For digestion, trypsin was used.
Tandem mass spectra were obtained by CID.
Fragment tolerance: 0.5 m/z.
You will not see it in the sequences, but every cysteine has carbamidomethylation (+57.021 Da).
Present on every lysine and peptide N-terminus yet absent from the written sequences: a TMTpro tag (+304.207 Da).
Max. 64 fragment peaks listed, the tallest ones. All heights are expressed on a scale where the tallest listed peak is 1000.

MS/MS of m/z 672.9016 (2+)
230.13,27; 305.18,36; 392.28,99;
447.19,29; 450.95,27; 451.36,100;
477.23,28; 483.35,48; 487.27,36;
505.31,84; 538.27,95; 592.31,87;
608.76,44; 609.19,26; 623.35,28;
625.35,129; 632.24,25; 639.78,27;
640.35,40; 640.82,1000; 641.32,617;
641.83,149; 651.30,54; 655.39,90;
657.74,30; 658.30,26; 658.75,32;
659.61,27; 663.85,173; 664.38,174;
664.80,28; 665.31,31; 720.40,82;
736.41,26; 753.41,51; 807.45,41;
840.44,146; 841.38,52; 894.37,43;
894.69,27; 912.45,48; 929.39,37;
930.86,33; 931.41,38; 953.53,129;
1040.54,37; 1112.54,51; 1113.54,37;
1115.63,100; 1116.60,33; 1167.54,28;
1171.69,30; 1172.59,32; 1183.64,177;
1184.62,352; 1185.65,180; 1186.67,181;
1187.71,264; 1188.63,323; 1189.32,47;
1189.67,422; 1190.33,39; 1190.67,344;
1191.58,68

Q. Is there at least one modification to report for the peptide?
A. No, nothing to report.

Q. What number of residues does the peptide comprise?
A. 7 residues.

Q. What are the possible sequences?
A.
  SLSQSSK - 0.99

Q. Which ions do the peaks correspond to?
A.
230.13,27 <none>; 305.18,36 <none>; 392.28,99 <b(1)>;
447.19,29 <none>; 450.95,27 <none>; 451.36,100 <y(1)>;
477.23,28 <none>; 483.35,48 <none>; 487.27,36 <b(2)-H2O>;
505.31,84 <b(2)>; 538.27,95 <y(2)>; 592.31,87 <b(3)>;
608.76,44 <none>; 609.19,26 <none>; 623.35,28 <none>;
625.35,129 <y(3)>; 632.24,25 <none>; 639.78,27 <none>;
640.35,40 <none>; 640.82,1000 <none>; 641.32,617 <none>;
641.83,149 <none>; 651.30,54 <none>; 655.39,90 <none>;
657.74,30 <none>; 658.30,26 <none>; 658.75,32 <none>;
659.61,27 <none>; 663.85,173 <precursor-H2O++>; 664.38,174 <none>;
664.80,28 <none>; 665.31,31 <none>; 720.40,82 <b(4)>;
736.41,26 <y(4)-NH3>; 753.41,51 <y(4)>; 807.45,41 <b(5)>;
840.44,146 <y(5)>; 841.38,52 <y(5) iso1>; 894.37,43 <b(6)>;
894.69,27 <none>; 912.45,48 <none>; 929.39,37 <none>;
930.86,33 <none>; 931.41,38 <none>; 953.53,129 <y(6)>;
1040.54,37 <none>; 1112.54,51 <none>; 1113.54,37 <none>;
1115.63,100 <none>; 1116.60,33 <none>; 1167.54,28 <none>;
1171.69,30 <none>; 1172.59,32 <none>; 1183.64,177 <none>;
1184.62,352 <none>; 1185.65,180 <none>; 1186.67,181 <none>;
1187.71,264 <none>; 1188.63,323 <none>; 1189.32,47 <none>;
1189.67,422 <none>; 1190.33,39 <none>; 1190.67,344 <none>;
1191.58,68 <none>

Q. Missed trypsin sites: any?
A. The peptide contains none.

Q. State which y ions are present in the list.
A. y1, y2, y3, y4, y5 and y6.

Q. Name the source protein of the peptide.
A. E3 ubiquitin-protein ligase RBBP6 (RBBP6, Q7Z6E9), residues 1442 to 1448.

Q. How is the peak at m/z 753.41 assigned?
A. m/z 753.41 = y(4); the last 4 residues (QSSK), charge 1+.